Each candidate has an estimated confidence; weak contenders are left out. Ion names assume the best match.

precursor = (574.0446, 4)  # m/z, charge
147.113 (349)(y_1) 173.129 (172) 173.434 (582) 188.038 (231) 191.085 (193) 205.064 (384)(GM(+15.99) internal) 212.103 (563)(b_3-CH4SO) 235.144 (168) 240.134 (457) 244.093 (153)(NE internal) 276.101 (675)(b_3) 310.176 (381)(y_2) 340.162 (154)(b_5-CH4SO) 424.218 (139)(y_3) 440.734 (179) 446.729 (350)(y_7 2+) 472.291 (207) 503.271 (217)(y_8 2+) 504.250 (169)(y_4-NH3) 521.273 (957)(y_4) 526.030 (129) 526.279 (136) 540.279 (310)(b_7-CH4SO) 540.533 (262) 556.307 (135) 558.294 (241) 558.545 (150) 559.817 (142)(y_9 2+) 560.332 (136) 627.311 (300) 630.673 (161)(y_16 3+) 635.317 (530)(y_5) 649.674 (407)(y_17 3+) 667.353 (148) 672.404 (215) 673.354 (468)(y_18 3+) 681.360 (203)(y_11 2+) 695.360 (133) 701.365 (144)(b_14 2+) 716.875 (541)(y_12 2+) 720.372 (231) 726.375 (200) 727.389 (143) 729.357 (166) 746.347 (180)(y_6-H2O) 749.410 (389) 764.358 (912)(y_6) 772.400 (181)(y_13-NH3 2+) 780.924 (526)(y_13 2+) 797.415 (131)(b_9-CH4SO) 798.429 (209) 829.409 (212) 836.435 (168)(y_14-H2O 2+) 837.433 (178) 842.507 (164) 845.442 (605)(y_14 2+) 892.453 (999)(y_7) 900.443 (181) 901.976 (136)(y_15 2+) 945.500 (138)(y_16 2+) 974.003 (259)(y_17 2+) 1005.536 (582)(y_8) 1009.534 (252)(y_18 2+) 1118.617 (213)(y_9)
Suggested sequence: AGM(+15.99)AGSIEKANELLKENPNYK
Match probability: 99%
Modifications: oxidation on M3; Formula: C98H161N27O34S; Theoretical neutral mass: 2292.1420 Da; Error: +3.2 ppm; Intensity explained: 67%; Bond coverage: 17 of 20; Taxon: Clostridioides difficile; Measured neutral mass: 2292.149 Da; Residues whose order the peaks leave open: A1-M3, N11-E12

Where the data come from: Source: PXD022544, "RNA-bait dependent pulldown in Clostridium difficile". Sample origin: Clostridioides difficile 630. Recorded for this sample: strain: 630; material: cell lysate; extract: RNA-bait pull-down eluate (streptavidin beads). Digested with trypsin. Mass spectrometer Orbitrap Fusion, fragmentation HCD.